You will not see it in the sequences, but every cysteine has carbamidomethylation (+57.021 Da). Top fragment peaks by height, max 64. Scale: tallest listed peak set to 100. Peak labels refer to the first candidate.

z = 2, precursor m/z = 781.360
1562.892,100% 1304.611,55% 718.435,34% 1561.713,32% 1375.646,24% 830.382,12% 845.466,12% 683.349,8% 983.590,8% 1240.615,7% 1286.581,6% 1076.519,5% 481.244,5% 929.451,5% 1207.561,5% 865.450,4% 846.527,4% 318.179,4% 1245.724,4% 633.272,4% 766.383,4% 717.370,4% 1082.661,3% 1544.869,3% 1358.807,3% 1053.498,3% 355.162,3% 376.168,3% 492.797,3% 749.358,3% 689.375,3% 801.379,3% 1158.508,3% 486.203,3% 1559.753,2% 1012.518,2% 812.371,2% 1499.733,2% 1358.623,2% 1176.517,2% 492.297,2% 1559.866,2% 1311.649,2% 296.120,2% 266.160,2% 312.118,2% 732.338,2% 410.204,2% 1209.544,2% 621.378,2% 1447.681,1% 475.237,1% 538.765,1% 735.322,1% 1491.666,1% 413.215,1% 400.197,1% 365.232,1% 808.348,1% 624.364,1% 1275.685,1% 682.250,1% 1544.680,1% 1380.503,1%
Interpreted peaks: [(413.215, "y3"), (683.349, "y6"), (830.382, "y7"), (929.451, "y8"), (1076.519, "y9"), (538.765, "y9^2"), (1207.561, "y10"), (1304.611, "y11"), (1375.646, "y12"), (355.162, "b4"), (486.203, "b5"), (633.272, "b6"), (732.338, "b7"), (1286.581, "b12"), (766.383, "y7-CH4SO"), (812.371, "y7-H2O"), (865.450, "y8-CH4SO"), (1012.518, "y9-CH4SO"), (1240.615, "y11-CH4SO"), (1311.649, "y12-CH4SO"), (1358.623, "y12-NH3"), (749.358, "p-CH4SO^2"), (1561.713, "p"), (376.168, "int(PMF)"), (475.237, "int(PMFV)")]
Peptide call: ADAPMFVM[+15.9949]GVNHEK
Reliability: 0.99
Competing matches: -
Modifications: oxidation on M8 | Theoretical neutral mass: 1560.7065 Da | Explained intensity: 46% | Bond coverage: 9 of 13 | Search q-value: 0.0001 | Specificity: one end was not made by the enzyme | Order not shown by the fragments: A1-D2, G9-N11, E13-K14

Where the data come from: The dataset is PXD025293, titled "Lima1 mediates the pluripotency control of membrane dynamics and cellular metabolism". Sample source (organism): Mus musculus. Experimental condition: treatment: proximity-dependent biotinylation of Lima1 interactors; extract: anti-biotin antibody enrichment of biotinylated peptides. Digested with trypsin. MS instrument: timsTOF Pro. The software merged each recognised isotope cluster into one peak at charge 1.